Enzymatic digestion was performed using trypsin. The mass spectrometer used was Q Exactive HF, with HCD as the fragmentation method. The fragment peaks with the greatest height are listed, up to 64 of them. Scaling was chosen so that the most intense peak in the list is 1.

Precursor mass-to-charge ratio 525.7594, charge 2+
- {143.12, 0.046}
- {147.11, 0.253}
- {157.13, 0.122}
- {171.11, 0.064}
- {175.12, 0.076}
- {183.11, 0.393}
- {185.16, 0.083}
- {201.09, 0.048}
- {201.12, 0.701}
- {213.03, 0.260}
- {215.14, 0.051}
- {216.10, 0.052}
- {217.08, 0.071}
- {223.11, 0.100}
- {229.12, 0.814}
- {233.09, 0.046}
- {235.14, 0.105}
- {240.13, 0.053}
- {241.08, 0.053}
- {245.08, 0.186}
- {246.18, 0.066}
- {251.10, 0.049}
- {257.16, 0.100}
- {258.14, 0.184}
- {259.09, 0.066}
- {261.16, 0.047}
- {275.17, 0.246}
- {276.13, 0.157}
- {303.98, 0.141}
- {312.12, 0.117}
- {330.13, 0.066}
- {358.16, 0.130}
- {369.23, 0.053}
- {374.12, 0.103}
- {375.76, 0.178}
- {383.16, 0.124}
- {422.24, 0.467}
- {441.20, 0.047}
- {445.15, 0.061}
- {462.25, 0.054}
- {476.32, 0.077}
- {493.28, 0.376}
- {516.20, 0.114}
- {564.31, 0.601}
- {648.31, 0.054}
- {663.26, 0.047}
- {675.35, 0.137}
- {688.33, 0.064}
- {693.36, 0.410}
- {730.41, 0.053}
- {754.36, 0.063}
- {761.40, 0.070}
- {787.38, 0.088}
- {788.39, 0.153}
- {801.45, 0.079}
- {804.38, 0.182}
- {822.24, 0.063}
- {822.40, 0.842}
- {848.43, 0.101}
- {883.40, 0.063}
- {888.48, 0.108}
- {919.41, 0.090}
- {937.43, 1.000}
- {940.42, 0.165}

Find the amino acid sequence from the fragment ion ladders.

Neutral precursor mass: 1049.504 Da, from m/z 525.7594 at charge 2+.

Reading the y ions from the C-terminus, with water plus a proton (19.018) as the start:
y1 147.11: +128.09 = K
y2 275.17: +128.06 = Q
y3 422.24: +147.07 = F
y4 493.28: +71.04 = A
y5 564.31: +71.03 = A
y6 693.36: +129.05 = E
y7 822.40: +129.04 = E
y8 937.43: +115.03 = D
Whole peptide (MH+) minus the last y ion: 113.08 = L/I

Stepping through the b ions from the N-terminus, beginning from a proton (1.007):
b2 229.12: +228.11 = possibly D + L/I, or E + V, or M + P
b3 358.16: +129.04 = E

Record: peptide LDEEAAFQK, matched; mass 1049.503 Da, calculated. Caveat: nothing in these steps tells L from I.

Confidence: very strong, 99%
Marked peaks:
y8 937.43
y7 822.40
b2 229.12
a2 201.12
y5 564.31
y3 422.24
y6 693.36
y4 493.28
y1 147.11
y2 275.17
int(DE) 245.08
y2-NH3 258.14
y7-H2O 804.38
int(FQ) 276.13
y6-H2O 675.35
b3 358.16
int(EEA-H2O) 312.12
int(DEE) 374.12
y2-H2O 257.16
y8-H2O 919.41
int(DE-CO) 217.08
int(EE) 259.09
int(EEA) 330.13
int(DEEA) 445.15
int(EE-H2O) 241.08
int(EA) 201.09